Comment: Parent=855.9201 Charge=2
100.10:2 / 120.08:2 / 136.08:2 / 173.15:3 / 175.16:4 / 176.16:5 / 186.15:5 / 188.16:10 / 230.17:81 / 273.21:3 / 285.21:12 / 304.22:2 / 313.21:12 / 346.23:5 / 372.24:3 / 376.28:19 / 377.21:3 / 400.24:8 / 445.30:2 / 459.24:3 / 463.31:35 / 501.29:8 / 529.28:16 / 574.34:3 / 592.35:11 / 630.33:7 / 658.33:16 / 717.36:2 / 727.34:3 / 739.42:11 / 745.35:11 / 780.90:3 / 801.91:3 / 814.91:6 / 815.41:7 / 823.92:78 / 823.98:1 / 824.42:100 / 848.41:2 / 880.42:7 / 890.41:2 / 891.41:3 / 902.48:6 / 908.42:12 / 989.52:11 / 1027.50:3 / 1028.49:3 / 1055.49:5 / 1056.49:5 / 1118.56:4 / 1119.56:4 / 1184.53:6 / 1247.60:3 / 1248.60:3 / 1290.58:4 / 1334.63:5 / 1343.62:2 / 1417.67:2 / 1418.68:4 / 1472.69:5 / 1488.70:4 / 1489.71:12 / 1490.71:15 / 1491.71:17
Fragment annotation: 120.08 is imm. F, 136.08 is imm. Y, 230.17 is tag ion, 376.28 is y1, 377.21 is b1, 400.24 is b2-CH4SO, 445.30 is y2-H2O, 463.31 is y2, 529.28 is b3-CH4SO, 574.34 is y3-H2O, 592.35 is y3, 658.33 is b4-CH4SO, 739.42 is y4, 745.35 is b5-CH4SO, 823.92 is precursor-CH4SO++, 824.42 is precursor-CH4SO++ iso1, 902.48 is y5, 908.42 is b6-CH4SO, 989.52 is y6, 1055.49 is b7-CH4SO, 1056.49 is b7-CH4SO iso1, 1118.56 is y7, 1119.56 is y7 iso1, 1184.53 is b8-CH4SO, 1247.60 is y8, 1248.60 is y8 iso1, 1334.63 is y9
Peptide call: [+229.1629]-M[+15.9949]SEESYFESK[+229.1629]
Reliability: 99%
Runners-up: none
Modified residues: a TMT 6/10/11-plex tag on the N-terminus, oxidation on M1 and a TMT 6/10/11-plex tag on K10; Elemental formula: C69[13C]8H117N13[15N]2O26S; Cleavages seen: 9 of 9; Taxon: Mus musculus; Measured neutral mass: 1709.826 Da; Residues the ladder does not order: none

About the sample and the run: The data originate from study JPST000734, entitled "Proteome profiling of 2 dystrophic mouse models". Sample organism: Mus musculus. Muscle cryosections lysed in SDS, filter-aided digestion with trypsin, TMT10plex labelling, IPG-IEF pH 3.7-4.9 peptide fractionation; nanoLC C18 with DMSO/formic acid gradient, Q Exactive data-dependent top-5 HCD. The sample: strain: C57BL/6 background; material: tibialis anterior muscle; health: mixed: healthy and Duchenne muscular dystrophy models; time: 16 weeks of age; multiplexed genotypes: wild type, mdx, mdx52 (3 mice each); fraction: IEF fraction 34. Proteolysis was carried out with trypsin. The measurements used Q Exactive as the mass spectrometer and HCD for fragmentation.